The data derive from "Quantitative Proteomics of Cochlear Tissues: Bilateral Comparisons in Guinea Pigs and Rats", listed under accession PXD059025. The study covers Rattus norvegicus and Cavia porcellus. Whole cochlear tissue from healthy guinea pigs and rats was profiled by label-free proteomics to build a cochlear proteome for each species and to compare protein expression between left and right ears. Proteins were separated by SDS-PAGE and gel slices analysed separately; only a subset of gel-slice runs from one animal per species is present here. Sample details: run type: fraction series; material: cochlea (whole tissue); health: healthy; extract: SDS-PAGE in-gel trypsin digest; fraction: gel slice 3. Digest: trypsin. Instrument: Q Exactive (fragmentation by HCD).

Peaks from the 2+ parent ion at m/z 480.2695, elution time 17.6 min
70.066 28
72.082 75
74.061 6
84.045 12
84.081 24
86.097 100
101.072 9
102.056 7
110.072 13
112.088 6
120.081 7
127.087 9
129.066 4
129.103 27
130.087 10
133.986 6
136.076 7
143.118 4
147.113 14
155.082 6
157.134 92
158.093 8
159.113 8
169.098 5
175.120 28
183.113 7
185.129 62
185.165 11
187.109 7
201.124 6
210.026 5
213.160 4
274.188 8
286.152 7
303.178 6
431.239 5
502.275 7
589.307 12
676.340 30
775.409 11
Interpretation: ALVSSAQQR
How sure: high
Modifications: none; Calculated mass: 958.5196 Da; Error: +5.1 ppm; Matched intensity: 72%; Bond coverage: 7 of 8; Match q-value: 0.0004; Protein: Albumin (ALB, Q6WDN9); Organism: Cavia porcellus
Peak annotations: imm V at 72.082, imm Q-NH3 at 84.045, imm L/I at 86.097, imm Q at 101.072, imm R-NH3 at 112.088, a2 at 157.134, y1-NH3 at 158.093, internal VS-CO at 159.113, internal VS-H2O at 169.098, y1 at 175.120, b2 at 185.129, internal LV-CO at 185.165, internal VS at 187.109, internal LV at 213.160, y2-NH3 at 286.152, y2 at 303.178, y3 at 431.239, y4 at 502.275, y5 at 589.307, y6 at 676.340, y7 at 775.409